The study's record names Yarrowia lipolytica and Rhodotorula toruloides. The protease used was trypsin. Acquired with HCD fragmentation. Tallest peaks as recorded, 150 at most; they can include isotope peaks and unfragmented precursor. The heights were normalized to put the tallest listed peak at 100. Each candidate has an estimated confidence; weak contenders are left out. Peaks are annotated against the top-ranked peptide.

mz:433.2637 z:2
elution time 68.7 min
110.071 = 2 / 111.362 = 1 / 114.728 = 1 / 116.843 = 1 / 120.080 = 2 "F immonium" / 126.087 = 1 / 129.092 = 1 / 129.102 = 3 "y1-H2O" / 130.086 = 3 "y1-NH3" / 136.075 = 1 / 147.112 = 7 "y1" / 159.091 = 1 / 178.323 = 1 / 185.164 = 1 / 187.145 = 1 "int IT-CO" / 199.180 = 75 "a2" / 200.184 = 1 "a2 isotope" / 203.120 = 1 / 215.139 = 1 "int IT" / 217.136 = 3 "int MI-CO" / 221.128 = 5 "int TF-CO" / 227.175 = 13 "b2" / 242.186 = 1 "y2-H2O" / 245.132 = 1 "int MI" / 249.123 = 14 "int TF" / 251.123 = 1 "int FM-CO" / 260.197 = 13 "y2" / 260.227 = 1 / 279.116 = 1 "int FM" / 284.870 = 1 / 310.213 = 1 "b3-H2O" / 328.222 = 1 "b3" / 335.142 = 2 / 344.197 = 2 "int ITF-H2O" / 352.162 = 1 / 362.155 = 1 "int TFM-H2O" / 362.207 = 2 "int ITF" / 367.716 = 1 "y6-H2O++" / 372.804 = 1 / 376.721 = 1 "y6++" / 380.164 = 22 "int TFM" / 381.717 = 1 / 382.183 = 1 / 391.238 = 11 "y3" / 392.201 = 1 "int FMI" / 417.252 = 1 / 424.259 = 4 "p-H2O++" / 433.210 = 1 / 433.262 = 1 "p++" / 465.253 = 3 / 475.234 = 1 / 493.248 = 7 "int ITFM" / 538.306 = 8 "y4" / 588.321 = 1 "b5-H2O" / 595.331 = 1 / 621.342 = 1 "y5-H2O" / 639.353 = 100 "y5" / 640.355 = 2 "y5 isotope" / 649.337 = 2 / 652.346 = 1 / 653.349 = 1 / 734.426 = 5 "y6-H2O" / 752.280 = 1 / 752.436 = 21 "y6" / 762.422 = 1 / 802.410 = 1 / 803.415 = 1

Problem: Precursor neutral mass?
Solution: The neutral mass is 864.513 Da, from (m/z − 1.00728) × 2.

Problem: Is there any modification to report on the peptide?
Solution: No.

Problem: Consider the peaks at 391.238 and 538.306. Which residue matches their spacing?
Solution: Subtraction gives 147.068, which matches the residue mass of phenylalanine (F) (147.068).

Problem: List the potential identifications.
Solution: LITFMIK (confident)

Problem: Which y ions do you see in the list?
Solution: y1, y2, y3, y4, y5 and y6.